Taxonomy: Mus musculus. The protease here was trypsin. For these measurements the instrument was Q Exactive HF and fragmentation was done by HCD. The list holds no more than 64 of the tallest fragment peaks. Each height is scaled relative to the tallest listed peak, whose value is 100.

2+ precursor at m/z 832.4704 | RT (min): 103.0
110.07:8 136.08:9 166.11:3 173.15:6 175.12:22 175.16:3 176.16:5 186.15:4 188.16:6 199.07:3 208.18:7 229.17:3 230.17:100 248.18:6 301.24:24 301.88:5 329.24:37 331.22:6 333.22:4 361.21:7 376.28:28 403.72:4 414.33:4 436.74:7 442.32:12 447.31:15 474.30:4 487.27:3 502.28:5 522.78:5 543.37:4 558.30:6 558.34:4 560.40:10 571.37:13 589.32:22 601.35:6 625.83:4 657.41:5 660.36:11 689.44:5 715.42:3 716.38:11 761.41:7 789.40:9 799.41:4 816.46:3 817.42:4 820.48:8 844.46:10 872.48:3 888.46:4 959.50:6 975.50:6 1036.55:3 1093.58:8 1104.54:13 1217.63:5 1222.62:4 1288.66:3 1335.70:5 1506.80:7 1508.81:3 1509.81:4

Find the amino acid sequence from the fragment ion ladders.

Neutral mass 1662.926 Da (precursor m/z 832.4704, 2+).

y series, reading in from the C-terminus, initial value water plus a proton (19.018):
y1 376.28: +357.26 = K(+229.16)
y2 447.31: +71.03 = A
y3 560.40: +113.09 = L/I
y4 689.44: +129.04 = E
y5 820.48: +131.04 = M
y7 1036.55: +216.07 = a gap that may be D + T, or E + S (this step gives no order)
y8 1093.58: +57.03 = G
y9 1222.62: +129.04 = E
y10 1335.70: +113.08 = L/I
From the end of the y ladder to the whole peptide (MH+): 328.23 = V with the terminal +229.16

b ladder as read from the N-terminus, with a proton (1.007) as the base:
b1 329.24: +328.23 = V with the terminal +229.16
b2 442.32: +113.08 = L/I
b3 571.37: +129.05 = E
b5 715.42: +144.05 = a gap that may be G + S (this step gives no order)
b6 844.46: +129.04 = E
b7 975.50: +131.04 = M
b8 1104.54: +129.04 = E
b9 1217.63: +113.09 = L/I
b10 1288.66: +71.03 = A
Remainder from the last b ion to MH+ minus water: 357.26 = K(+229.16)

b 715.42 plus y 1036.55 differs from the neutral mass plus two protons by 87.03 = S

With a calculated mass of 1662.927 Da, [TMT6plex]-VIEGSEMELAK[TMT6plex] is the matched peptide. The ladders do not distinguish L from I.

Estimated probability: 99%
Annotation: cleaved tag 230.17, a1 301.24, b1 329.24, y1 376.28, a2 414.33, b2 442.32, y2 447.31, a3 543.37, y3 560.40, b3 571.37, y4 689.44, b5 715.42, a6 816.46, y5 820.48, b6 844.46, b7 975.50, y7 1036.55, y8 1093.58, b8 1104.54, b9 1217.63, y9 1222.62, b10 1288.66, y10 1335.70